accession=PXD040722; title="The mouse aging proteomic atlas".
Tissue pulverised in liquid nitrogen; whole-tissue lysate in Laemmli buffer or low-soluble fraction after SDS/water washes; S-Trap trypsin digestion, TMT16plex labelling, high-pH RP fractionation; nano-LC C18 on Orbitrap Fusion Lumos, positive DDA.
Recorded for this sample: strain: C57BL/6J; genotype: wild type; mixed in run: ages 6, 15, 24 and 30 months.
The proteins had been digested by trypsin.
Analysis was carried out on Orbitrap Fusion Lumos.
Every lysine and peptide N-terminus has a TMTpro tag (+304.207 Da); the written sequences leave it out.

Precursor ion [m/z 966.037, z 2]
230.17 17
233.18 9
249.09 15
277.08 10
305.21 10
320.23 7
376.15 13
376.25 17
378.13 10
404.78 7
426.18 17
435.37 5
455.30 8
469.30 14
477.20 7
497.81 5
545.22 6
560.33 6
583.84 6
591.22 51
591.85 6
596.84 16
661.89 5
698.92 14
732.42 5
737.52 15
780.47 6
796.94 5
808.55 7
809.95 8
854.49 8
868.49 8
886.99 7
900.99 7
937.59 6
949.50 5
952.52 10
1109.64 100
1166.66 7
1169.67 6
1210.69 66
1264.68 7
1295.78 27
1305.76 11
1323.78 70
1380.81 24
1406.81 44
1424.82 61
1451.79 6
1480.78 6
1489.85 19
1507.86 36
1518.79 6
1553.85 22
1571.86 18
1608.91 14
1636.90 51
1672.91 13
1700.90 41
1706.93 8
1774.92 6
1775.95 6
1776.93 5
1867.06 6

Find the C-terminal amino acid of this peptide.
Leucine or isoleucine (L/I)

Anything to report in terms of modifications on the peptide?
Yes, it carries oxidation on M9.

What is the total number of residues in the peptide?
Residues: 12.

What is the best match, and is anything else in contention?
KAEGDTLTM[Oxidation]EVL (confident)

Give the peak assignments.
249.09 [int(TM[Oxidation])], 277.08 [int(M[Oxidation]E)], 305.21 [tag ion], 376.15 [int(M[Oxidation]EV)], 378.13 [int(TM[Oxidation]E)], 477.20 [int(TM[Oxidation]EV)], 596.84 [b6-H2O++], 737.52 [b1], 808.55 [b2], 937.59 [b3], 1109.64 [b5], 1210.69 [b6], 1295.78 [a7], 1305.76 [b7-H2O], 1323.78 [b7], 1406.81 [b8-H2O], 1424.82 [b8], 1507.86 [b9-CH4SO], 1553.85 [b9-H2O], 1571.86 [b9], 1636.90 [b10-CH4SO], 1672.91 [a10], 1700.90 [b10]

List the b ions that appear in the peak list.
b1, b2, b3, b5, b6, b7, b8, b9 and b10.

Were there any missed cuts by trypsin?
Missed sites: 1, after K1.